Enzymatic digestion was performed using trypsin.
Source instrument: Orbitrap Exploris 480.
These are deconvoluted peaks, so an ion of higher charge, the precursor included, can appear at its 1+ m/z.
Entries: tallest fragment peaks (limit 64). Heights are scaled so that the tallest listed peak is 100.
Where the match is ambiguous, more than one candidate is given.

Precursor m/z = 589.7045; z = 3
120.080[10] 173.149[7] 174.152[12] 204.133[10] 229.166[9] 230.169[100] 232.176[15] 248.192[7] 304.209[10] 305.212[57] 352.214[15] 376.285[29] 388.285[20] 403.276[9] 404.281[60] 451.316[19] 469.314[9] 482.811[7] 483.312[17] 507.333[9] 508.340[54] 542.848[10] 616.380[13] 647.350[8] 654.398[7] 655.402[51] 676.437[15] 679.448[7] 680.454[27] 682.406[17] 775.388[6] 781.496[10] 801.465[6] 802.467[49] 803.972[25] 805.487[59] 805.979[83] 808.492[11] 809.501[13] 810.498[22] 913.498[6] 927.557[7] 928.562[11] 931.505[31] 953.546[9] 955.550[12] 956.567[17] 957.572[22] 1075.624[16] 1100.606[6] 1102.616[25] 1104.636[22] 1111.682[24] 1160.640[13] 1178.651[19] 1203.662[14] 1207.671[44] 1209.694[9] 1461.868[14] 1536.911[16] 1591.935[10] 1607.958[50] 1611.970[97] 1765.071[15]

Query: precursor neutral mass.
1766.092 Da, the result of (m/z minus 1.00728) times 3.

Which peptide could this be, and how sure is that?
[+304.2071]-VK[+304.2071]EFFGK[+304.2071] (99%)

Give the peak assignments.
120.080 is imm. F, 305.212 is cleaved tag, 376.285 is a1, 404.281 is b1, 451.316 is y1, 483.312 is b3^2, 508.340 is y2, 655.402 is y3, 682.406 is y6^2, 802.467 is y4, 913.498 is y5-H2O, 931.505 is y5

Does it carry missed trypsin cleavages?
1 in total, after K2.

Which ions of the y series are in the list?
y1, y2, y3, y4, y5 and y6.

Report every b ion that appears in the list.
b1 and b3.

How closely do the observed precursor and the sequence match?
Calc. m/z 589.7044, error +0.3 ppm.